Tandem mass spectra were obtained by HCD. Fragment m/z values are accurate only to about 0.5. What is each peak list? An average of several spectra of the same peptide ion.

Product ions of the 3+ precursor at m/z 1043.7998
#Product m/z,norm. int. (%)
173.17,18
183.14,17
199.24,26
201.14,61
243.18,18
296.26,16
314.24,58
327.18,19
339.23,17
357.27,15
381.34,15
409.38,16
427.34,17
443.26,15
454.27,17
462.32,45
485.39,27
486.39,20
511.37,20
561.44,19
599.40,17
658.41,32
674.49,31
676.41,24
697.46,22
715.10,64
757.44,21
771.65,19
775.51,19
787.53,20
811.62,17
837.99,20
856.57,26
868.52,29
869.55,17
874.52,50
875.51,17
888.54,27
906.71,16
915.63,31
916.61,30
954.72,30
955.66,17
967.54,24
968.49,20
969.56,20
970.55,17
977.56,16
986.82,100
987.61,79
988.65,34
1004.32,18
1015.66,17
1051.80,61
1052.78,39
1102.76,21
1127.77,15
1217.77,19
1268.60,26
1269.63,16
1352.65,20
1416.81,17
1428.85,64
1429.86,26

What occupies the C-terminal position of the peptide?
Lysine, K.

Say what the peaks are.
173.17 is a2; 183.14 is b2-H2O; 199.24 is y3++; 201.14 is b2; 296.26 is b3-H2O; 314.24 is b3; 427.34 is b4; 454.27 is y4; 511.37 is y5; 658.41 is y18+++; 674.49 is y6; 837.99 is y15++; 868.52 is y8; 869.55 is y8 M+1; 967.54 is y9; 977.56 is y18-H2O++ or y26+++; 986.82 is y18++; 1015.66 is b18-H2O++ or a9; 1268.60 is y12; 1269.63 is y12 M+1

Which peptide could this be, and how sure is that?
EALIEEMNLDPTVC[Carbamidomethyl]VM[Oxidation]GEDVGHYGGSYK
Estimated probability: 98%

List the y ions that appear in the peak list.
y3, y4, y5, y6, y8, y9, y12, y15 and y18.